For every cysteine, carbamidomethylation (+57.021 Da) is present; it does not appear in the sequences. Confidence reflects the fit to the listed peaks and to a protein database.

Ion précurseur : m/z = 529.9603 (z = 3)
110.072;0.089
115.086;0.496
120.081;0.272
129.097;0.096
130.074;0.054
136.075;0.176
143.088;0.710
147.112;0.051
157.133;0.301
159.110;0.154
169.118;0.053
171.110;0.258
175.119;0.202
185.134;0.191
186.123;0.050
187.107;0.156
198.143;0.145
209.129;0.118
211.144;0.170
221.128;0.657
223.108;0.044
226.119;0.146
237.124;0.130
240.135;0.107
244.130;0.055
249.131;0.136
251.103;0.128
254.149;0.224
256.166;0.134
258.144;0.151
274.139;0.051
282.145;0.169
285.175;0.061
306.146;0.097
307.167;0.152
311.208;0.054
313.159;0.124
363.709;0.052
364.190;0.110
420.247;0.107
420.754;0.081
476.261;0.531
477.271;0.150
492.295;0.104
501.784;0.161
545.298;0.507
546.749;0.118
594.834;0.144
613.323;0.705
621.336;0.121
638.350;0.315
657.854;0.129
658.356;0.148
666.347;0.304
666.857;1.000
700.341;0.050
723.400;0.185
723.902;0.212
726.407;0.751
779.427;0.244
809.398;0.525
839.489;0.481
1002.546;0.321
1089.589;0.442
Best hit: AALGSVSYIIHGLMR
Match confidence: very strong
PTMs: none | Elemental formula: C71H118N20O19S | Theoretical neutral mass: 1586.8603 Da | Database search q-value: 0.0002 | Organism: Escherichia coli | Neutral mass: 1586.859 Da | Order not shown by the fragments: G12-M14
Fragment matches:
110.072,H immonium
115.086,a_2
136.075,Y immonium
175.119,y_1
187.107,internal SV
223.108,internal SY-CO
226.119,internal GSV-H2O
240.135,internal LGS-H2O
244.130,internal GSV
251.103,internal SY
256.166,b_3
258.144,internal LGS
274.139,internal SVS
307.167,y_5++
363.709,y_6++
420.247,y_7++
476.261,y_4
477.271,internal SYII
501.784,y_8++
545.298,y_9++
594.834,y_10++
613.323,y_5
638.350,y_11++
657.854,y_12-H2O++
658.356,y_12-NH3++
666.857,y_12++
723.400,y_13++
723.902,y_13++ iso1
726.407,y_6
839.489,y_7
1002.546,y_8
1089.589,y_9

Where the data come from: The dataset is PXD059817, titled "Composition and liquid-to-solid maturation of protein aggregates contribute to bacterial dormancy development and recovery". The origin of the sample is Escherichia coli. Conditions of this sample: material: cells; extract: insoluble protein aggregates (detergent-washed pellet). Peptides were produced with trypsin as the protease. Instrument: Q Exactive HF.